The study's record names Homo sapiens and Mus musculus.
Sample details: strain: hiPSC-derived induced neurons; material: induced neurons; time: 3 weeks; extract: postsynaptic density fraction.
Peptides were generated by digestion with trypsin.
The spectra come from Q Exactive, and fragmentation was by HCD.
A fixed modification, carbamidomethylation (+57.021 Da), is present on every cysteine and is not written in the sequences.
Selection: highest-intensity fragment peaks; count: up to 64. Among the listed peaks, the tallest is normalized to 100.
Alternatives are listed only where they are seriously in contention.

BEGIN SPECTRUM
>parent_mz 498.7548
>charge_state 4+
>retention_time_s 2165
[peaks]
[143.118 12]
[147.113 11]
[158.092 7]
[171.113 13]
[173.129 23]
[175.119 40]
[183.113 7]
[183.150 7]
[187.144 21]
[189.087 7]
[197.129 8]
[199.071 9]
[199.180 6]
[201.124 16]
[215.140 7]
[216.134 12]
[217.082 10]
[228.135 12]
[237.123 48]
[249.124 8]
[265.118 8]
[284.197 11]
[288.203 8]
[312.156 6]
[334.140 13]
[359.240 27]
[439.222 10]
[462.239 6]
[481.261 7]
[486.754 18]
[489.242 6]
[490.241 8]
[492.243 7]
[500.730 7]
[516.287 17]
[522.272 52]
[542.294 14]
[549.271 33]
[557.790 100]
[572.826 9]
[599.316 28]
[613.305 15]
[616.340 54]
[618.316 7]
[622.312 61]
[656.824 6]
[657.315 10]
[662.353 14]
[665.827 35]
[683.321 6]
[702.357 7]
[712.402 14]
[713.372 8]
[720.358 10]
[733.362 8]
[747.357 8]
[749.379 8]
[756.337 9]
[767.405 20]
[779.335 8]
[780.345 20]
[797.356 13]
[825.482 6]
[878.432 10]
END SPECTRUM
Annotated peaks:
ion	m/z
y1+	175.12
y2+	288.20
y3+	359.24
y6+	702.36
y8++	486.75
y9++	522.27
y10++	557.79
y11++	622.31
y12++	665.83
b2+	216.13
b5+	549.27
b6+	662.35
b7+	749.38
b8+	878.43
y1-NH3+	158.09
y11-H2O++	613.31
y12-H2O++	656.82
y12-NH3++	657.32
y13-H2O++	713.37
internal-LS-CO	173.13
internal-LS-H2O	183.11
internal-SE-CO	189.09
internal-SE-H2O	199.07
internal-LS	201.12
internal-SE	217.08
internal-FAD	334.14
internal-KFAD	462.24
Matches:
1. SKFADLSEAANRNNDALR (99%)
Modified residues: none
Monoisotopic mass: 1990.9821 Da
Precursor mass error: +4.0 ppm
Explained intensity: 54%
Bond coverage: 11 of 17